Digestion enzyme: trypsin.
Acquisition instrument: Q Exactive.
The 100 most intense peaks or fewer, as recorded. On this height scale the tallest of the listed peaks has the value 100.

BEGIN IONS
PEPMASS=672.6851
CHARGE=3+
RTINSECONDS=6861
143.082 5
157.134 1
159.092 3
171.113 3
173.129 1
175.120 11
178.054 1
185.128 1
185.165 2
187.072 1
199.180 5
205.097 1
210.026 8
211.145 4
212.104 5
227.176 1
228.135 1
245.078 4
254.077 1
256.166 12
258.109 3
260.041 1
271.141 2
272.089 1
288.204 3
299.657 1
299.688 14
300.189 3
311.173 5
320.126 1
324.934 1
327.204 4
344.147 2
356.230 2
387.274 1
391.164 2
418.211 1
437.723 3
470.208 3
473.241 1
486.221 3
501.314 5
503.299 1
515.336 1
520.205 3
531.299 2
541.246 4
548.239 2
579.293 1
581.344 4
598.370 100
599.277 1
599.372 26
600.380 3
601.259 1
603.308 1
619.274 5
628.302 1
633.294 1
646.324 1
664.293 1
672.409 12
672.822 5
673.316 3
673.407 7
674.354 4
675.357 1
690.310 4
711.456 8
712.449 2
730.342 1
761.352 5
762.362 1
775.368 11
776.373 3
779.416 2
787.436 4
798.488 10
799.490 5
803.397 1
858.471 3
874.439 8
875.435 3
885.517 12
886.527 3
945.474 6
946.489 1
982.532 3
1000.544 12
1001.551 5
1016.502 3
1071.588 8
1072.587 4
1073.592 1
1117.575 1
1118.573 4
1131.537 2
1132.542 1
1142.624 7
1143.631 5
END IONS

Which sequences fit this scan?
AAIAGFDEVAADSSIPNVIR (99%)

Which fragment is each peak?
* 598.370 = y5
* 599.372 = y5 isotope
* 299.688 = y5++
* 1000.544 = y9
* 885.517 = y8
* 256.166 = b3
* 775.368 = b8
* 175.120 = y1
* 798.488 = y7
* 1071.588 = y10
* 874.439 = b9
* 711.456 = y6
* 1142.624 = y11
* 945.474 = b10
* 501.314 = y4
* 143.082 = b2
* 311.173 = internal PNV
* 1143.631 = y11 isotope
* 212.104 = internal PN
* 1001.551 = y9 isotope
* 799.490 = y7 isotope
* 211.145 = internal IP
* 581.344 = y5-NH3
* 327.204 = b4
* 1072.587 = y10 isotope
* 245.078 = internal DE
* 886.527 = y8 isotope
* 300.189 = y5++ isotope
* 776.373 = b8 isotope
* 288.204 = y2
* 1016.502 = b11
* 258.109 = internal AAD
* 875.435 = b9 isotope
* 171.113 = internal VA
* 600.380 = y5 2nd isotope
* 982.532 = y9-H2O
* 1131.537 = b12
* 344.147 = internal DEV
* 356.230 = y6++
* 391.164 = internal AGFD
* 531.299 = b6
* 157.134 = internal AI-CO
* 320.126 = internal GFD
* 646.324 = b7
* 185.128 = internal AI
* 503.299 = a6
* 1132.542 = b12 isotope
* 1073.592 = y10 2nd isotope
* 387.274 = y3
* 187.072 = internal AD
* 205.097 = internal GF

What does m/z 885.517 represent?
Peak at m/z 885.517, assigned y8: the last 8 residues (SSIPNVIR), charge 1+.

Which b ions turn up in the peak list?
b2, b3, b4, b6, b7, b8, b9, b10, b11 and b12.

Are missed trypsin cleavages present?
None present.

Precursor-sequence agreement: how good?
The computed m/z is 672.6847; the error is therefore +0.5 ppm.